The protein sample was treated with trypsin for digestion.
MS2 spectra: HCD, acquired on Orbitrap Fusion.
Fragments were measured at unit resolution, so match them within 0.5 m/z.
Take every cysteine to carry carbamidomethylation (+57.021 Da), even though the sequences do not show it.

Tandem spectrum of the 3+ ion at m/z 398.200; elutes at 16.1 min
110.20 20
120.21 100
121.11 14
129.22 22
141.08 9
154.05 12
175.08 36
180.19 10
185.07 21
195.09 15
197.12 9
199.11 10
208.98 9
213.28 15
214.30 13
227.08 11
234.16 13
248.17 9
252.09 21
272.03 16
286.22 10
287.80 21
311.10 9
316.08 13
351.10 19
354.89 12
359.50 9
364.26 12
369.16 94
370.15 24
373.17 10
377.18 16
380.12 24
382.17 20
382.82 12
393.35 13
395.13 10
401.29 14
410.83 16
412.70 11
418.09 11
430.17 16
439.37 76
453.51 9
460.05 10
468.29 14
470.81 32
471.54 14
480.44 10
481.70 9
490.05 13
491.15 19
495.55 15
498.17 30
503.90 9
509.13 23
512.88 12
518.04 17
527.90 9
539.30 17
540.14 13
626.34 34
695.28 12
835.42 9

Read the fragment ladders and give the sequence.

Precursor m/z = 398.200, charge = 3+, neutral mass = 1191.578 Da.

Reading from the C-terminal end, the y series starts at water plus a proton (19.018):
y1 175.08: +156.06 = R
y3 369.16: +194.08 = a gap consistent with G + H, or P + P
y4 498.17: +129.01 = E
y5 626.34: +128.17 = K/Q
Between the last y ion and the whole peptide (MH+): 566.25 = an unresolved gap

Starting from a proton (1.007), the b series reads from the N-terminus:
b? 316.08: +315.07 = a gap consistent with E + W
b? 430.17: +114.09 = possibly N, or G + G
b? 695.28: +265.11 = a gap consistent with H + K/Q

Between the cleavages of b 430.17 and y 626.34, by the precursor mass: 137.08 = H

Sequence with mass gaps: [315.07 Da][114.09 Da]H(K/Q)E[194.08 Da]R.

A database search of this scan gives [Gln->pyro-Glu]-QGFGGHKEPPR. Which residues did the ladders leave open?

315.07 Da is [Gln->pyro-Glu]-QGF, whose residues add up to 315.122.
114.09 Da is GG, whose residues add up to 114.043.
194.08 Da is PP, whose residues add up to 194.106.
Total: 1191.579 Da calculated, 1191.578 Da from the precursor.

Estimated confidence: high
Explained peaks:
120.21 → F immonium
369.16 → y3+
439.37 → y8++
175.08 → y1+
626.34 → y5+
498.17 → y4+
370.15 → y3+ iso1
382.17 → y6++
410.83 → y7++
430.17 → b5+
316.08 → b3+
695.28 → b7+
512.88 → y9++
412.70 → b8++
373.17 → b4+ or y6-H2O++